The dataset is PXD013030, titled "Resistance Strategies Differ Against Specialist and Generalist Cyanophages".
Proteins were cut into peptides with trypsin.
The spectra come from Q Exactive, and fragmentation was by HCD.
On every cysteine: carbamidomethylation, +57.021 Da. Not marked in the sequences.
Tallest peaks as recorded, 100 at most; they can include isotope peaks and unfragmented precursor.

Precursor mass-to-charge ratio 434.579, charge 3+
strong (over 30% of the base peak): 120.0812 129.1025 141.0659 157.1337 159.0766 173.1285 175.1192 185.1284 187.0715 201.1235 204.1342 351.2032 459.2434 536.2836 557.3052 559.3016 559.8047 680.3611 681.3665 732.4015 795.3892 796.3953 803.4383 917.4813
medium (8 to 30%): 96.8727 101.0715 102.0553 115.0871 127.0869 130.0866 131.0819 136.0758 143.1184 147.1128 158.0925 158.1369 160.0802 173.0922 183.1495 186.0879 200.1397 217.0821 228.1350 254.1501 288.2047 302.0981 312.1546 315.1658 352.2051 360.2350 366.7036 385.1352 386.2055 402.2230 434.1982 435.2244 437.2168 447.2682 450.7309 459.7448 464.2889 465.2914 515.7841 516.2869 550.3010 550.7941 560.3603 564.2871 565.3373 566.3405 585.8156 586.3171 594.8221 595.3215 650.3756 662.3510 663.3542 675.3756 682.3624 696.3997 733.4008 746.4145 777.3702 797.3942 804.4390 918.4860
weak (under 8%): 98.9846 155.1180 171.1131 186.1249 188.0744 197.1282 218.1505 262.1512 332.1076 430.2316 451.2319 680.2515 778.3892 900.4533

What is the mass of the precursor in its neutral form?
A neutral mass of 1300.715 Da follows from (m/z − 1.00728) × 3.

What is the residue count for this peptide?
13 amino acid residues.

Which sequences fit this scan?
LASLNAGDLSGKR
Chance of being right: 0.99

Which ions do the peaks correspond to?
  157.1337 a2
  158.0925 y1-NH3
  158.1369 a2+i
  175.1192 y1
  185.1284 b2
  254.1501 b3-H2O
  315.1658 internal SLN
  360.2350 y3
  366.7036 y7^2
  386.2055 internal ASLN
  402.2230 y8^2
  447.2682 y4
  450.7309 y9-NH3^2
  451.2319 y9-NH3^2+i
  459.2434 y9^2
  459.7448 y9^2+i
  515.7841 y10^2
  516.2869 y10^2+i
  550.3010 y11-H2O^2
  550.7941 y11-NH3^2
  559.3016 y11^2
  559.8047 y11^2+i
  585.8156 y12-H2O^2
  586.3171 y12-H2O^2+i
  594.8221 y12^2
  595.3215 y12^2+i
  675.3756 y6
  732.4015 y7
  733.4008 y7+i
  803.4383 y8
  804.4390 y8+i
  900.4533 y9-NH3
  917.4813 y9
  918.4860 y9+i